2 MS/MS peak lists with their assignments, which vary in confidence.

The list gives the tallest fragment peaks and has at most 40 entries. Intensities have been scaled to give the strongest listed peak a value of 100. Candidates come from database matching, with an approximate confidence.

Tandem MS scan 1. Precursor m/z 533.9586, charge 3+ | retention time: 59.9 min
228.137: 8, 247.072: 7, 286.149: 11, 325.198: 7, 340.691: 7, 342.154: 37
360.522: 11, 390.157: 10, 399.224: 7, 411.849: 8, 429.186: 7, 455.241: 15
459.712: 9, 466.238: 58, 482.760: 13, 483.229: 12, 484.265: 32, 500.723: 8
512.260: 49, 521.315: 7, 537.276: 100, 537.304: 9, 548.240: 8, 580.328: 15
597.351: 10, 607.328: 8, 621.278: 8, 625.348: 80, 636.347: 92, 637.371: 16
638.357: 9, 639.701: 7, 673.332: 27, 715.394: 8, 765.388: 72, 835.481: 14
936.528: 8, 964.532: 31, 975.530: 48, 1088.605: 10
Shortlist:
* [Carbamidomethyl]-LGFHLPLEVAYQR (prob. 60%)
* LGFH[Carbamidomethyl]LPLEVAYQR (prob. 20%)
Localization is not certain.
Fragment annotation (best match): 228.137 is b2, 286.149 is y2-17, 342.154 is GFH internal, 455.241 is GFHL internal, 466.238 is y3, 482.760 is b8(2+), 484.265 is a4, 512.260 is b4, 537.276 is y4, 597.351 is a5, 607.328 is b5-18, 625.348 is b5, 636.347 is y5, 715.394 is y12(2+), 765.388 is y6, 835.481 is b7, 936.528 is a8, 964.532 is b8, 975.530 is y8, 1088.605 is y9

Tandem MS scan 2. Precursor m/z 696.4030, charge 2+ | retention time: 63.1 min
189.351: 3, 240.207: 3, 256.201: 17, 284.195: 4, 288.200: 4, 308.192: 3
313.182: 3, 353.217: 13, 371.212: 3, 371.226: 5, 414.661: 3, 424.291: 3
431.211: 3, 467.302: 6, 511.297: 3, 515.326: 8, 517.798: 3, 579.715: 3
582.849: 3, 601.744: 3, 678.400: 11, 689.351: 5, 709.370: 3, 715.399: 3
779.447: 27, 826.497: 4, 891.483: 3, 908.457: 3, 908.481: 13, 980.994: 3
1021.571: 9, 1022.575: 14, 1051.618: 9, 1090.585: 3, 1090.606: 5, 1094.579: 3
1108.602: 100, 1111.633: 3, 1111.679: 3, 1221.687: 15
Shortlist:
* [Carbamidomethyl]-IISLETYNLLR (prob. 80%)
Fragment annotation: 256.201 is a2, 284.195 is b2, 288.200 is y2, 353.217 is b3-18, 371.226 is b3, 431.211 is SLET internal, 511.297 is y8(2+), 515.326 is y4, 678.400 is y5, 779.447 is y6, 908.481 is y7, 1021.571 is y8, 1090.585 is y9-18, 1108.602 is y9, 1221.687 is y10

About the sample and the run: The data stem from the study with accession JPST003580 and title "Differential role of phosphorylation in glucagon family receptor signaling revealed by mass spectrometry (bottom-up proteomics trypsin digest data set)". The biological material was derived from Homo sapiens. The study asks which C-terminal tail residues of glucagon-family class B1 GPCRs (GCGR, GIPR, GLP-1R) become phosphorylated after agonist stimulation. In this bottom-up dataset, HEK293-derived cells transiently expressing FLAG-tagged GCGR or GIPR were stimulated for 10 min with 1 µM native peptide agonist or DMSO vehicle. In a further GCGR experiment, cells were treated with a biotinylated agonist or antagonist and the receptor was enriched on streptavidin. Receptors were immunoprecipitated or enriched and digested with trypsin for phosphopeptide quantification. Sample details: strain: FreeStyle 293-F; material: cells; treatment: biotinylated GCGR agonist; dose: 1 µM; time: 10 min. The proteins were cleaved with trypsin.